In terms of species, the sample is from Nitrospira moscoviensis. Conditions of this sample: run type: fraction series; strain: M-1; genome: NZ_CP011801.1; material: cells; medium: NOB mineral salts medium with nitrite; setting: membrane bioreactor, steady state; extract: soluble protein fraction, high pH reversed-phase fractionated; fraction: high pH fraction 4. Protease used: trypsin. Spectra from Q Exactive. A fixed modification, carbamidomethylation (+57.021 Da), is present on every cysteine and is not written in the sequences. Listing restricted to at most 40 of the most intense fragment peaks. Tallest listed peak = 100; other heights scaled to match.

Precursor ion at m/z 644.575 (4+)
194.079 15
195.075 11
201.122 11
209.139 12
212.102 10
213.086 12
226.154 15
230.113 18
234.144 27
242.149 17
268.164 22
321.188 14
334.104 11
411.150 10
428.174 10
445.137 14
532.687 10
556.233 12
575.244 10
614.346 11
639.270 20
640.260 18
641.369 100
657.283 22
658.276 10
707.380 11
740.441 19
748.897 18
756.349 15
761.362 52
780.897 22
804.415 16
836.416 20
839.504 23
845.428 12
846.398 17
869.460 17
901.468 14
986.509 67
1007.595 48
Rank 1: QSETQTVLQM(ox)ADLKPKPATEESK
Conf.: 90%
Elemental formula: C108H183N29O41S | Theoretical neutral mass: 2574.2847 Da | Intensity explained: 38% | Bonds covered: 7 of 22 | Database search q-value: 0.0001 | Precursor neutral mass: 2574.271 Da
Interpreted peaks: 234.14 (y2) | 761.36 (y7) | 986.51 (y9) | 614.35 (y11 2+) | 707.38 (y13 2+) | 780.90 (y14 2+) | 901.47 (y16 2+) | 748.90 (y14-CH4SO 2+) | 836.42 (y15-NH3 2+) | 428.17 (b4-H2O) | 556.23 (b5-H2O) | 657.28 (b6-H2O) | 756.35 (b7-H2O) | 334.10 (int. M(ox)AD)